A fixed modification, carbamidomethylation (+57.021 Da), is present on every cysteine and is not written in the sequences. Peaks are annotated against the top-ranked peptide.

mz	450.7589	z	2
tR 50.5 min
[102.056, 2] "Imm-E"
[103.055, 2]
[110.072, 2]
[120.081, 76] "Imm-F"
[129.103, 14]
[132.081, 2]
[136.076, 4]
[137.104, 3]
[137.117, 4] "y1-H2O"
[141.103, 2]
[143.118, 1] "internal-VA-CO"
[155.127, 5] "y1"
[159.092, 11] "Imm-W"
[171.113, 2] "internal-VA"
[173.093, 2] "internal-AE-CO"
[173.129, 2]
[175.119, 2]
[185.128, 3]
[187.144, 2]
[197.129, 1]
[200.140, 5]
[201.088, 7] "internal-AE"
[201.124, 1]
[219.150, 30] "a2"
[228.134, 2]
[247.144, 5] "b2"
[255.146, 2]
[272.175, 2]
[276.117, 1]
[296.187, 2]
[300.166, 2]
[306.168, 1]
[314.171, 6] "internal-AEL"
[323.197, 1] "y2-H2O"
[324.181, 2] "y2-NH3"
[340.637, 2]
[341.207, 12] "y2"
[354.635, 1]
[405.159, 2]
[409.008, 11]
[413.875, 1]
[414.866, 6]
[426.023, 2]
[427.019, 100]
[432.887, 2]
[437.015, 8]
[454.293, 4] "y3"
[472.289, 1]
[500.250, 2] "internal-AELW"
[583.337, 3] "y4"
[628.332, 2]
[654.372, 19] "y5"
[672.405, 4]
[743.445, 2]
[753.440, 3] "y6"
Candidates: {"FVAELWK[Label:13C(6)15N(2)]": 0.99}
Modified residues: a heavy SILAC label on K7
Elemental formula: C39[13C]6H65N7[15N]2O10
Mass error: +4.0 ppm
Matched intensity: 49%
Bonds covered: 6 of 6
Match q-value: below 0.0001
From protein: Myosin-10 (MYH10, P35580)
Protein positions: 614-620
Observed mass: 899.503 Da
Residues whose order the peaks leave open: none

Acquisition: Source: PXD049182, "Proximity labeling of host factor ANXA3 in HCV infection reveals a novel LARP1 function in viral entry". Sample conditions: organism: Homo sapiens; hepatitis C virus; strain: Huh7.5; material: cell lysate streptavidin pull-down; extract: biotinylated proteins, streptavidin enrichment, in-gel trypsin digest. The peptides result from digestion with trypsin. For these measurements the instrument was Q Exactive and fragmentation was done by HCD.